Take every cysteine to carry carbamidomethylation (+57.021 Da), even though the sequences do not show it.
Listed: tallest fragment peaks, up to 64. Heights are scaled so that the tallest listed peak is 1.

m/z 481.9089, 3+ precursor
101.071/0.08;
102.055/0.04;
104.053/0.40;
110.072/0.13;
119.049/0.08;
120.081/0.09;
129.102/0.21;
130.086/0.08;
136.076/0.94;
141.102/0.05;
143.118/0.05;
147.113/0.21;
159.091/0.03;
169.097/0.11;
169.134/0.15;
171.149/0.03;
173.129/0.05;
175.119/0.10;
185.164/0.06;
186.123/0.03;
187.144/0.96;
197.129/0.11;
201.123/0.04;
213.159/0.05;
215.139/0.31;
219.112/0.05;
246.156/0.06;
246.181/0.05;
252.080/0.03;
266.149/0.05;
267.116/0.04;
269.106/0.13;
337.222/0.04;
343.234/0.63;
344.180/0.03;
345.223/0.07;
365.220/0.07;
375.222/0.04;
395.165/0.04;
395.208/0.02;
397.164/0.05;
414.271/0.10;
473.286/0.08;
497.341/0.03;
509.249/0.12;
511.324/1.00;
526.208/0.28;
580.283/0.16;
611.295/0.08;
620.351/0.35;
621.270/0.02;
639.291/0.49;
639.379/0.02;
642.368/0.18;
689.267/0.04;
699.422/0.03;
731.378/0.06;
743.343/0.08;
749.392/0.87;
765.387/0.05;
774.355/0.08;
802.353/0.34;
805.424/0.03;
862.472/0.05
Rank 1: MHGAEIYMPAPVK - 99%
Modifications: none
Chemical formula: C65H102N16O17S2
Monoisotopic mass: 1442.7050 Da
Precursor mass error: -0.1 ppm
Bond coverage: 10 of 12
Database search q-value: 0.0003
Residues whose order the peaks leave open: M1-H2, G3-A4
Explained peaks: 102.055 -> immonium E; 104.053 -> immonium M; 110.072 -> immonium H; 129.102 -> y1-H2O; 130.086 -> y1-NH3; 136.076 -> immonium Y; 141.102 -> internal PA-CO; 147.113 -> y1; 169.097 -> internal PA; 169.134 -> internal PV-CO; 197.129 -> internal PV; 246.181 -> y2; 266.149 -> internal PAP; 269.106 -> b2; 343.234 -> y3; 365.220 -> internal PAPV; 395.165 -> internal HGAE; 397.164 -> b4; 414.271 -> y4; 511.324 -> y5; 526.208 -> b5; 611.295 -> a6; 639.291 -> b6; 642.368 -> y6; 774.355 -> a7; 802.353 -> b7; 805.424 -> y7

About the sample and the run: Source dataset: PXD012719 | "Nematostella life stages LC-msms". Species sampled: Nematostella vectensis. Enzymatic digestion was performed using trypsin. Acquired on Q Exactive. Fragments with a clear isotope pattern were recalculated as singly charged ions.